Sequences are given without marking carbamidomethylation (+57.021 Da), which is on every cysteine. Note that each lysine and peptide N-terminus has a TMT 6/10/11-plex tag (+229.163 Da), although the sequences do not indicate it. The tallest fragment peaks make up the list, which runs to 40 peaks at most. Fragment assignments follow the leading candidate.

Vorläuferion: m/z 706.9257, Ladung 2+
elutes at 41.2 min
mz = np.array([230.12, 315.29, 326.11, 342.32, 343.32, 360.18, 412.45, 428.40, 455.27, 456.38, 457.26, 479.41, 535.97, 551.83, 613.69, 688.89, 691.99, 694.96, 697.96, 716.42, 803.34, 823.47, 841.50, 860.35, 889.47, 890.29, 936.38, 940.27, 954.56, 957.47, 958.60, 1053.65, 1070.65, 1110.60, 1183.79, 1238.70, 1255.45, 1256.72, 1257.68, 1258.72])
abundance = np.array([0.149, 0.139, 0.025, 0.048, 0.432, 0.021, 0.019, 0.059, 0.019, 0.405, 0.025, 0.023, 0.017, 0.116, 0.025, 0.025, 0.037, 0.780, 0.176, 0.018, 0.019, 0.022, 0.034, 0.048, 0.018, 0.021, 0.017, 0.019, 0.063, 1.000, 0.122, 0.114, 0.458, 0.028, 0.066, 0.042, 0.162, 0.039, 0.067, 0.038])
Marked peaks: {"315.29": "a1", "342.32": "y3-H2O", "343.32": "b1", "360.18": "y3", "428.40": "a2", "456.38": "b2", "457.26": "b2 isotope", "479.41": "y10++", "697.96": "precursor-H2O++", "716.42": "y7", "823.47": "b7-H2O", "841.50": "b7", "860.35": "y9", "954.56": "b8", "957.47": "y10", "958.60": "y10 isotope", "1053.65": "b9", "1070.65": "y11", "1110.60": "b10", "1238.70": "b11"}
Rank 1: ILPGSGSLVGQR
Confidence: almost certain
PTMs: only the fixed ones
Molecular formula: C59[13C]4H110N17[15N]O18
Precursor error: +1.3 ppm
Explained intensity: 66%
Backbone bonds with an ion: 9 of 11
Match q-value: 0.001
Organism: Mus musculus
Termini: one end was not made by the enzyme
Order not fixed by the main ion series: G4-S5, G6-S7

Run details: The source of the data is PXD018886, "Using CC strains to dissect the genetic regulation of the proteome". Derived from Mus musculus. Sample details: material: liver; strain: Collaborative Cross inbred strains (mixed); mixed: 10 Collaborative Cross mice of both sexes plus pooled reference channel. Proteins were cut into peptides with trypsin. Instrument used: Orbitrap Fusion Lumos. Fragmentation used: CID. Low-resolution MS/MS; allow 0.5 m/z on fragment masses.